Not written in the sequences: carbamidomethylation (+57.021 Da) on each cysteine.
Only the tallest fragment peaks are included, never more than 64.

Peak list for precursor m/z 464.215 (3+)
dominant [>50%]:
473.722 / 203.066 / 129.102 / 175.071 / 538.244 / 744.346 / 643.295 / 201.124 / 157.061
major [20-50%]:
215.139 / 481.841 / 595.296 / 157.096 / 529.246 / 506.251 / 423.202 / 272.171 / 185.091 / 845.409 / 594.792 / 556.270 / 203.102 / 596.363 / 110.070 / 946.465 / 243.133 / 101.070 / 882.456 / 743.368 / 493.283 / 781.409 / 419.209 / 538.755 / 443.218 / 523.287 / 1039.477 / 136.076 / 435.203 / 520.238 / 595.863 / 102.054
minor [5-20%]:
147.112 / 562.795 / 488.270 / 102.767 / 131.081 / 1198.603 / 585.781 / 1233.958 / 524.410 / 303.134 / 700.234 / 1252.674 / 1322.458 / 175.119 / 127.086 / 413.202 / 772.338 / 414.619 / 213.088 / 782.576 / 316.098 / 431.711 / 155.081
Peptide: SDLETTTSHM[Oxidation]PR (0.99)
Modified residues: oxidation on M10
Theoretical neutral mass: 1389.6194 Da
Explained intensity: 44%
Backbone bonds with an ion: 11 of 11
Precursor neutral mass: 1389.623 Da
Fragment ions: 175.119 [y(1)] | 272.171 [y(2)] | 419.209 [y(3)] | 556.270 [y(4)] | 643.295 [y(5)] | 744.346 [y(6)] | 845.409 [y(7)] | 423.202 [y(7)^2] | 473.722 [y(8)^2] | 538.244 [y(9)^2] | 594.792 [y(10)^2] | 435.203 [y(11)^3] | 203.066 [b(2)] | 529.246 [y(9)-H2O^2] | 585.781 [y(10)-H2O^2] | 175.071 [a(2)] | 102.054 [E immonium] | 110.070 [H immonium] | 595.296 [y(10)^2 13C]

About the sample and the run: This sample is of Homo sapiens origin. Tandem mass spectra were obtained by HCD.